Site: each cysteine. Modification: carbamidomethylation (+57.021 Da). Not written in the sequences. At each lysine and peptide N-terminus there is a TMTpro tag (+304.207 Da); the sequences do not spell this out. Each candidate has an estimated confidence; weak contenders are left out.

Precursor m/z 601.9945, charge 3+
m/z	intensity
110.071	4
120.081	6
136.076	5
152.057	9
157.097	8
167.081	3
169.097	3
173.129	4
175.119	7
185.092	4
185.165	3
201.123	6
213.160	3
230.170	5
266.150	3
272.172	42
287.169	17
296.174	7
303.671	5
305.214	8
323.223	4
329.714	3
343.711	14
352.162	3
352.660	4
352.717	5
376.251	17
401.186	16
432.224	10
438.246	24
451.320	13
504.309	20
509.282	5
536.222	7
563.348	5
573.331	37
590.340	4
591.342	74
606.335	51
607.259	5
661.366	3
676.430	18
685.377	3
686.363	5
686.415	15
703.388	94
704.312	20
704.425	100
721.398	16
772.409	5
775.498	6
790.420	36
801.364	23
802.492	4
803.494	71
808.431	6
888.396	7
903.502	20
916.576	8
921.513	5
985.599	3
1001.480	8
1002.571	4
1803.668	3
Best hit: QASLVFCMFQIR (prob. 0.80); or AQSLVFCMFQIR (prob. 0.10)
Ion assignments (top candidate):
175.119	y1
504.309	b2
591.342	b3
704.425	b4
803.494	b5
573.331	b3-H2O
686.415	b4-H2O
563.348	a3
676.430	a4
775.498	a5
120.081	F immonium
305.214	intact tag

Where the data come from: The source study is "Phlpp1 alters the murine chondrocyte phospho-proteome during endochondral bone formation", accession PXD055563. Organism of origin: Mus musculus. Proteins were proteolysed with trypsin. MS instrument: Orbitrap Fusion Lumos.